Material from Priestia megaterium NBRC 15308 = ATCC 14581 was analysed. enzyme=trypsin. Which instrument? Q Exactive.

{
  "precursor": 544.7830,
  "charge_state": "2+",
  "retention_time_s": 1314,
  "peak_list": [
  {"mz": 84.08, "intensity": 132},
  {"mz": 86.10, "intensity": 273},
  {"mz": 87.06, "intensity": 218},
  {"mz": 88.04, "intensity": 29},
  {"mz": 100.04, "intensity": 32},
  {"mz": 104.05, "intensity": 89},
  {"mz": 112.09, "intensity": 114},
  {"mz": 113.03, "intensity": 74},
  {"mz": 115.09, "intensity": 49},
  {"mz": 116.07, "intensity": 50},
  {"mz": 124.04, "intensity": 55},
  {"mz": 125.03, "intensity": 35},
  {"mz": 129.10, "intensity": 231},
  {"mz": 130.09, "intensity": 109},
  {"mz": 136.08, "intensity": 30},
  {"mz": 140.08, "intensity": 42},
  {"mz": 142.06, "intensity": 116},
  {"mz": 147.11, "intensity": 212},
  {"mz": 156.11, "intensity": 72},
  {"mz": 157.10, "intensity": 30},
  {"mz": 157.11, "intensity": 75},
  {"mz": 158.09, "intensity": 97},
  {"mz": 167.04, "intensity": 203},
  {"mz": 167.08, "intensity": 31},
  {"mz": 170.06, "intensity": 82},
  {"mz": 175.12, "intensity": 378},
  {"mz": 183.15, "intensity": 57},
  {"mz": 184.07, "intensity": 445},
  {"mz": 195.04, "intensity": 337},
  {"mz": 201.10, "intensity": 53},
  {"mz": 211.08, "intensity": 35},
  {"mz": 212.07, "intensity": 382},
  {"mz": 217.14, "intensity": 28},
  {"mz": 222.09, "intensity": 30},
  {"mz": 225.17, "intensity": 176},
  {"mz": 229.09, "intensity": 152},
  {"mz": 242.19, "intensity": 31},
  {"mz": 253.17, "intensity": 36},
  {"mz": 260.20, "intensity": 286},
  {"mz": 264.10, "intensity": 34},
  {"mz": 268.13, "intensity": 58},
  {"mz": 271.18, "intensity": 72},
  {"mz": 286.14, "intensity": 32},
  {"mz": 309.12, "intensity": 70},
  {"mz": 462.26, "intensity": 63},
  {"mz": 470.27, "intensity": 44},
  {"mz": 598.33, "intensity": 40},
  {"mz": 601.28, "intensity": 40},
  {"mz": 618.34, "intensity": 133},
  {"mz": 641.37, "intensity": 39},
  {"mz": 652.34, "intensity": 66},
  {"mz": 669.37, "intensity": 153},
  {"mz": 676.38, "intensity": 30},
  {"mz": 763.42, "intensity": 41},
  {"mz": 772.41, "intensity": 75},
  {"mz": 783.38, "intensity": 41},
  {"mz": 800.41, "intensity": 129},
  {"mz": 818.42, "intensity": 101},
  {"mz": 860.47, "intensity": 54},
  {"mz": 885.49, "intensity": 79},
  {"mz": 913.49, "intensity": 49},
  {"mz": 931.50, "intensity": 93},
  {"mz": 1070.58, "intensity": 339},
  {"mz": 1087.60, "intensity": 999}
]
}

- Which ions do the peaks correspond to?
  84.08 [K-NH3 immonium], 86.10 [L/I immonium], 87.06 [a1+], 88.04 [D immonium], 129.10 [y1-H2O+], 130.09 [y1-NH3+], 147.11 [y1+], 201.10 [a2+], 211.08 [b2-H2O+], 212.07 [b2-NH3+], 229.09 [b2+], 242.19 [y2-H2O+], 260.20 [y2+], 268.13 [int. PST-H2O], 286.14 [int. PST], 309.12 [b3-NH3+], 462.26 [y4+], 601.28 [int. PSTISD], 676.38 [y6+], 763.42 [y7+], 860.47 [y8+]

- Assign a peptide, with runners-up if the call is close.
  #1 NNPSTISDIK: confident, 99%
Looks chimeric with: RIAEGAAMLR (2+, m/z 544.31): 175.12 [y1+], 470.27 [b4+], 598.33 [b6+], 618.34 [y6+], 669.37 [b7+], 800.41 [b8+], 818.42 [y8+], 913.49 [b9+], 931.50 [y9+]